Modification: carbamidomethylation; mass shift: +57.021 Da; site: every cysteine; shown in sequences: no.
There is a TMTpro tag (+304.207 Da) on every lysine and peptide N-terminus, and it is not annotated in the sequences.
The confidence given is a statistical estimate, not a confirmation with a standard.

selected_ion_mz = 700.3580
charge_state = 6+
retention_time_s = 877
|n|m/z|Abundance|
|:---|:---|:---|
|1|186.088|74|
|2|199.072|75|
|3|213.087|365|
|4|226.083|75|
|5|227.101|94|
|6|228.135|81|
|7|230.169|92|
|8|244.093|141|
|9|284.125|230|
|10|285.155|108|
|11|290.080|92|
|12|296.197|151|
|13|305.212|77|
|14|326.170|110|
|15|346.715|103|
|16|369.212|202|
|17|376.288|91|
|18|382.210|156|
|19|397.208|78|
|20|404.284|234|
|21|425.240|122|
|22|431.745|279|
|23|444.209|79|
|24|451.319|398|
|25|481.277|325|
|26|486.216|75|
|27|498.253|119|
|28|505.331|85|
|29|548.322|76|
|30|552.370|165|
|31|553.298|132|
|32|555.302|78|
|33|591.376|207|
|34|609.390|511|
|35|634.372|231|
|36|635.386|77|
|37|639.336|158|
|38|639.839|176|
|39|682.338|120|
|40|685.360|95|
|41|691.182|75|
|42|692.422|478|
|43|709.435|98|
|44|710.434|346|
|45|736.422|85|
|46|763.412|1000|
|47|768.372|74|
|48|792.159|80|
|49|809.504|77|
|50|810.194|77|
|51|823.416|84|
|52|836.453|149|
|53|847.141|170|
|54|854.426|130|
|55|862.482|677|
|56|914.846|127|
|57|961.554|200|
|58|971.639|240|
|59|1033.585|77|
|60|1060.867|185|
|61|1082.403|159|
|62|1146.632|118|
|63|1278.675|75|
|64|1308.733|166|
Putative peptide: VTEEVVANMPEGLTPDLVQEACESELNEVTGTK (prob. 0.90)
Modified residues: only the fixed ones
Theoretical neutral mass: 4196.1002 Da
Error: +1.0 ppm
Bond coverage: 12 of 32
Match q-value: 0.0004
Source protein: Reticulon-4 (RTN4, Q9NQC3)
Location: 538-570
Organism: Homo sapiens
Neutral mass: 4196.104 Da
Fragment matches: {"int(AN)": 186.088, "int(PD)": 213.087, "int(NE-H2O)": 226.083, "int(PE)": 227.101, "int(VQ)": 228.135, "int(NE)": 244.093, "int(PEG)": 284.125, "int(VAN)": 285.155, "int(CE)": 290.080, "y3-H2O 2+": 296.197, "whole tag": 305.212, "int(PDL)": 326.170, "y4-H2O 2+": 346.715, "int(GLTP)": 369.212, "a1": 376.288, "int(PEGL)": 397.208, "b1": 404.284, "int(PDLV)": 425.240, "int(SELN)": 444.209, "y1": 451.319, "int(ELNE)": 486.216, "int(PEGLT)": 498.253, "b2": 505.331, "y2": 552.370, "int(PDLVQ)": 553.298, "y3-H2O": 591.376, "y3": 609.390, "b3": 634.372, "int(PDLVQE)": 682.338, "y4-H2O": 692.422, "y4": 710.434, "b4": 763.412, "y5": 809.504, "b5": 862.482, "b6": 961.554, "b8": 1146.632}

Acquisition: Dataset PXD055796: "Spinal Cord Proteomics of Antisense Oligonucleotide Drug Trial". Source species: Homo sapiens. Sample details: run type: fraction series; material: spinal cord tissue; extract: high-pH reversed-phase peptide fraction; fraction: 55. Peptides were produced with trypsin as the protease. The instrument in this experiment was Orbitrap Astral; ions were fragmented by HCD.